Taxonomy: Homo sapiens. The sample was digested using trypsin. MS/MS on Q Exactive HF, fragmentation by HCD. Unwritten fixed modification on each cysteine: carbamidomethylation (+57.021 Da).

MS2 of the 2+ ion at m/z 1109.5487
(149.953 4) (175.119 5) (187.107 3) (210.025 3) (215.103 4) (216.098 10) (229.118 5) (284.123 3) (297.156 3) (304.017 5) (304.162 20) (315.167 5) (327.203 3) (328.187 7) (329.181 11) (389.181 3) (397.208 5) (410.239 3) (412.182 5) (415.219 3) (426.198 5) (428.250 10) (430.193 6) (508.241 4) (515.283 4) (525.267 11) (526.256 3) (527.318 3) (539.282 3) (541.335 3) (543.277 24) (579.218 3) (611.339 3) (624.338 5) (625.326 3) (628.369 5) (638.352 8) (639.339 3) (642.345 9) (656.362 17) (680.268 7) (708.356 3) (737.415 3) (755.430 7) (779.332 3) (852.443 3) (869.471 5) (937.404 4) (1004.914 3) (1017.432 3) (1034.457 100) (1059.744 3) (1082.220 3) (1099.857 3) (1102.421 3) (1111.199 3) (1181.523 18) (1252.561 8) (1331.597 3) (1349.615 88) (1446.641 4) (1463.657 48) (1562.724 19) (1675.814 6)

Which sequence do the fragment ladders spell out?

Precursor: m/z 1109.5487; charge: 2+; neutral mass: 2217.083 Da.

Stepping through the y ions from the C-terminus, beginning from water plus a proton (19.018):
y1 175.119: +156.101 = R
y2 304.162: +129.043 = E
y4 579.218: +275.056 = a gap consistent with C(+57.02) + D
y5 680.268: +101.050 = T
y6 779.332: +99.064 = V
y8 937.404: +158.072 = a gap consistent with A + S, or G + T
y9 1034.457: +97.053 = P
y10 1181.523: +147.066 = F
y11 1252.561: +71.038 = A
y12 1349.615: +97.054 = P
y13 1463.657: +114.042 = N
y14 1562.724: +99.067 = V
y15 1675.814: +113.090 = L/I
MH+ - last y ion: 542.28 = an unread stretch

Series: b; read from: N-terminus; start: a proton (1.007):
b2 229.118: +228.111 = a gap consistent with D + L/I, or E + V, or M + P
b3 328.187: +99.069 = V
b4 415.219: +87.032 = S
b5 543.277: +128.058 = Q
b6 656.362: +113.085 = L/I
b7 755.430: +99.068 = V
b8 869.471: +114.041 = N

So far the sequence reads <228.111>VSQLVNPAFP<158.072>VT<275.056>ER, with masses in place of the unread parts. L = Leu or Ile.

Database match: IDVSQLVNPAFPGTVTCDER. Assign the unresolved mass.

228.111 Da is ID, whose residues add up to 228.111.
158.072 Da is GT, whose residues add up to 158.069.
275.056 Da is C(cam)D, whose residues add up to 275.058.
Peptide mass: 2217.074 Da (calculated).

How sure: secure, 99%
Fragment matches:
y1 175.119
int(VS) 187.107
int(DV) 215.103
int(SQ) 216.098
b2 229.118
int(VSQ-H2O) 297.156
y2 304.162
int(VSQ) 315.167
int(LVN) 327.203
b3 328.187
int(SQL) 329.181
b4-H2O 397.208
b4 415.219
int(VSQL) 428.250
int(DVSQ) 430.193
a5 515.283
b5-H2O 525.267
b5 543.277
y4 579.218
a6 628.369
b6-H2O 638.352
b6-NH3 639.339
b6 656.362
y5 680.268
b7-H2O 737.415
b7 755.430
y6 779.332
b8-NH3 852.443
b8 869.471
y8 937.404
y9-NH3 1017.432
y9 1034.457
y10 1181.523
y11 1252.561
y12-H2O 1331.597
y12 1349.615
y13-NH3 1446.641
y13 1463.657
y14 1562.724
y15 1675.814